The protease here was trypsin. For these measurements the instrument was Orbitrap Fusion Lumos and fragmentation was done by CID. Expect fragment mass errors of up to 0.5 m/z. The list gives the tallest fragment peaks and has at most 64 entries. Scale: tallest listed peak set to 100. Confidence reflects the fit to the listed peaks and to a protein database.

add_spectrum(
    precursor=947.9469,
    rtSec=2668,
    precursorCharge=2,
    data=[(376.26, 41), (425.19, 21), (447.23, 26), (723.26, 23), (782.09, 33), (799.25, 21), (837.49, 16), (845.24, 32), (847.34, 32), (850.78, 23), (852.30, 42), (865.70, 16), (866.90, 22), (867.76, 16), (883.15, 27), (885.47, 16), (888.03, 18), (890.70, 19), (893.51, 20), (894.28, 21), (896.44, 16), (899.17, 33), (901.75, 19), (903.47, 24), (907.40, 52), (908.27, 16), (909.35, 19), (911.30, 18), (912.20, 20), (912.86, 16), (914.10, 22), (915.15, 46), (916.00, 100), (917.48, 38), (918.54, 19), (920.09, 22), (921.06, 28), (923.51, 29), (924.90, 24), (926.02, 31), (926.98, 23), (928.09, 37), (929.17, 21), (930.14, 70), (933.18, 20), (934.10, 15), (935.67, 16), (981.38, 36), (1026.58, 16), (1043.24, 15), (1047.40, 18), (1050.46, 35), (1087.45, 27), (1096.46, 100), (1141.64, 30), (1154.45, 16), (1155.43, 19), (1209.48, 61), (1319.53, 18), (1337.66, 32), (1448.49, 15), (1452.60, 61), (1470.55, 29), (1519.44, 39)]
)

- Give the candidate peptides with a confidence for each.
  1) NSLQDQLDEEM(ox)EAK(tmt) | 0.99

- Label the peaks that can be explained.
  y1 376.26 | b4-H2O 425.19 | y2 447.23 | y4 723.26 | b7 799.25 | y12^2 847.34 | y5 852.30 | y6 981.38 | y7 1096.46 | b10-H2O 1154.45 | b10-NH3 1155.43 | y8 1209.48 | b11 or y9-H2O 1319.53 | y9 1337.66 | b12 1448.49 | y10 1452.60 | b13 1519.44

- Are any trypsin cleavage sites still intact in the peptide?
  No missed cleavages.

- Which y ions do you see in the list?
  y1, y2, y4, y5, y6, y7, y8, y9, y10 and y12.